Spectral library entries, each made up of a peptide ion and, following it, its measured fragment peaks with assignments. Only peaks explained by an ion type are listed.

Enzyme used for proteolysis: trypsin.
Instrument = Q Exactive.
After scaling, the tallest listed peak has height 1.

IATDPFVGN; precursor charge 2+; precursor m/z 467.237
120.08,1.000 [imm. F]
133.06,0.721 [y1]
157.13,0.276 [a2]
172.07,0.043 [y2-H2O]
173.05,0.837 [y2-NH3]
185.13,0.261 [b2]
190.08,0.592 [y2]
344.20,0.135 [int. PFV]
360.15,0.065 [int. DPF]
401.20,0.111 [b4]
498.25,0.059 [b5]
627.31,0.034 [b6-H2O]
645.32,0.097 [b6]
Chance of being right: 0.99

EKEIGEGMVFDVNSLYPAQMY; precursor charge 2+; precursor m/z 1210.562
101.07,0.153 [imm. Q]
104.05,0.049 [imm. M]
120.08,0.029 [imm. F]
136.07,0.140 [imm. Y]
141.10,0.099 [int. PA-CO]
169.10,0.199 [int. PA]
182.08,0.309 [y1]
187.07,0.022 [int. GE]
200.10,0.069 [int. AQ]
202.08,0.028 [int. NS]
232.11,0.031 [int. QM-CO]
240.13,0.038 [b2-H2O]
258.15,0.018 [b2]
260.11,0.021 [int. QM]
297.16,0.248 [int. PAQ]
313.12,0.028 [y2]
369.17,0.025 [b3-H2O]
387.19,0.044 [b3]
423.17,0.215 [y3-H2O]
424.16,0.066 [y3-NH3]
428.20,0.416 [int. PAQM]
441.18,0.124 [y3]
460.22,0.102 [int. YPAQ]
476.21,0.022 [int. FDVN]
478.23,0.020 [int. NSLY]
482.26,0.031 [b4-H2O]
495.19,0.017 [y4-NH3]
500.27,0.027 [b4]
512.21,0.032 [y4]
539.28,0.019 [b5-H2O]
592.24,0.135 [y5-NH3]
609.27,1.000 [y5]
668.33,0.017 [b6-H2O]
686.34,0.017 [b6]
772.33,0.124 [y6]
856.40,0.029 [b8-H2O]
874.40,0.038 [b8]
955.45,0.040 [b9-H2O]
973.46,0.063 [b9]
1102.52,0.022 [b10-H2O]
1120.54,0.038 [b10]
1217.54,0.022 [b11-H2O]
1235.56,0.048 [b11]
1448.65,0.021 [b13]
1631.74,0.020 [b15-NH3]
1648.80,0.034 [b15]
1793.84,0.026 [b16-H2O]
1794.83,0.036 [b16-NH3]
1811.84,0.074 [b16]
Chance of being right: 0.99

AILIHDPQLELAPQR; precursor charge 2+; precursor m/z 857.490
110.07,0.329 [imm. H]
157.13,0.183 [a2]
158.09,0.035 [y1-NH3]
169.10,0.038 [int. AP]
175.12,0.114 [y1]
185.13,0.523 [b2]
226.12,0.025 [int. PQ]
253.09,0.155 [int. HD]
298.21,0.115 [b3]
364.23,0.033 [int. LIH]
366.18,0.101 [int. IHD]
383.20,0.037 [y3-NH3]
383.30,0.050 [a4]
400.23,0.181 [y3]
411.30,0.079 [b4]
471.27,0.089 [y4]
479.26,0.066 [int. LIHD]
520.36,0.055 [a5]
548.35,0.112 [b5]
584.35,0.079 [y5]
652.34,0.042 [y11++]
652.84,0.049 [y11++ iso1]
663.38,0.125 [b6]
826.47,0.033 [y7]
1051.58,1.000 [y9]
1166.61,0.323 [y10]
1303.67,0.232 [y11]
1416.73,0.043 [y12]
Chance of being right: 0.99